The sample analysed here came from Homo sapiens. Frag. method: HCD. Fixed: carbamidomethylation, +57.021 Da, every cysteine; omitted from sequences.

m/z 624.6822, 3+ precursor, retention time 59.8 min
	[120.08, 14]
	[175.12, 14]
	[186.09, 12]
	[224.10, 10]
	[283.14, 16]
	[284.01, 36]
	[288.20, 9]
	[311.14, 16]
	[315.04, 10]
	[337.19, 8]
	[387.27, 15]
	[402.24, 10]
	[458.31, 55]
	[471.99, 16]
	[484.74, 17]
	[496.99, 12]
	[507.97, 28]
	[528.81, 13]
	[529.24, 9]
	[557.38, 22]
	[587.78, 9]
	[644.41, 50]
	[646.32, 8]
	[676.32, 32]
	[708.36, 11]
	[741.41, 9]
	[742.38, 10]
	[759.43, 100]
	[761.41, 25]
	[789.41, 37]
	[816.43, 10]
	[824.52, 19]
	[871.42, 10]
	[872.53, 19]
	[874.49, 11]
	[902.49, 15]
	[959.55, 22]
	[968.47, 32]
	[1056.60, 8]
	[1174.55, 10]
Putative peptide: ANLM[+15.9949]SLLGPSIDSVAVLR [0.99]
Chemical formula: C81H142N22O26S
Calculated monoisotopic mass: 1871.0186 Da
Precursor mass error: +3.3 ppm
Matched intensity: 46%
Bonds covered: 12 of 17
Protein: DNA-directed RNA polymerase III subunit RPC5 (POLR3E, Q9NVU0)
Protein positions: 295-312
Taxon: Homo sapiens
Peak annotations:
175.12	y(1)
186.09	b(2)
288.20	y(2)
387.27	y(3)
458.31	y(4)
528.81	y(10)^2
557.38	y(5)
644.41	y(6)
646.32	b(6)
742.38	b(7)-17
759.43	y(7)
816.43	b(8)
872.53	y(8)
959.55	y(9)
1056.60	y(10)